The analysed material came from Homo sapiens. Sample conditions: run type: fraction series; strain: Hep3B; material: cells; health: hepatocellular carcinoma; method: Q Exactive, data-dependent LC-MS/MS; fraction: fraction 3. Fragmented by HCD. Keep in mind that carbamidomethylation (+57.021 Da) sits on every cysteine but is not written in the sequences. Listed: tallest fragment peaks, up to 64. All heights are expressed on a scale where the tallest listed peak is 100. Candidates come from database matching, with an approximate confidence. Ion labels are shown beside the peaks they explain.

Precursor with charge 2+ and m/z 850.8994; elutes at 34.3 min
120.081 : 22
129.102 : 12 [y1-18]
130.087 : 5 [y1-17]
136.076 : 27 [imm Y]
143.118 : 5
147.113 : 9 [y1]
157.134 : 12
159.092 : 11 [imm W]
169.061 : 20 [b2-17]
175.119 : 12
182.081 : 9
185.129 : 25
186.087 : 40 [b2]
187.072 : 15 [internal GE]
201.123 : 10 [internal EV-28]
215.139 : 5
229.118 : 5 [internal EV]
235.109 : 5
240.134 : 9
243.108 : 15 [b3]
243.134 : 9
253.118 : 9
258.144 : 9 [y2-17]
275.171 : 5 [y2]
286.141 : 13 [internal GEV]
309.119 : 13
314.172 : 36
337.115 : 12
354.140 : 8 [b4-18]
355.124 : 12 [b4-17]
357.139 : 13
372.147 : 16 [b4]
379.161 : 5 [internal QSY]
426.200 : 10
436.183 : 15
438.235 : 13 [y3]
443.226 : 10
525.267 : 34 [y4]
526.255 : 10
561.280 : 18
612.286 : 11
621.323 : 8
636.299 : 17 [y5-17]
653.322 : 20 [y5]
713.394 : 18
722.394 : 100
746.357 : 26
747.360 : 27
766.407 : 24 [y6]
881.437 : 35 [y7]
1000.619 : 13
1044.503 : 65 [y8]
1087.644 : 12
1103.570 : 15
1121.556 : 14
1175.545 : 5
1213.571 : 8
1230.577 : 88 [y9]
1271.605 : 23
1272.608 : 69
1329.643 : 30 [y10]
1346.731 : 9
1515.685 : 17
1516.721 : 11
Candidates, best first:
- GQGEVWYDIQSYQK 99%
Modifications: none
Formula: C77H109N19O25
Monoisotopic mass: 1699.7842 Da
Error: +0.0 ppm
Matched intensity: 47%
Bonds covered: 12 of 13
Precursor neutral mass: 1699.784 Da
Order taken from the database: G1-Q2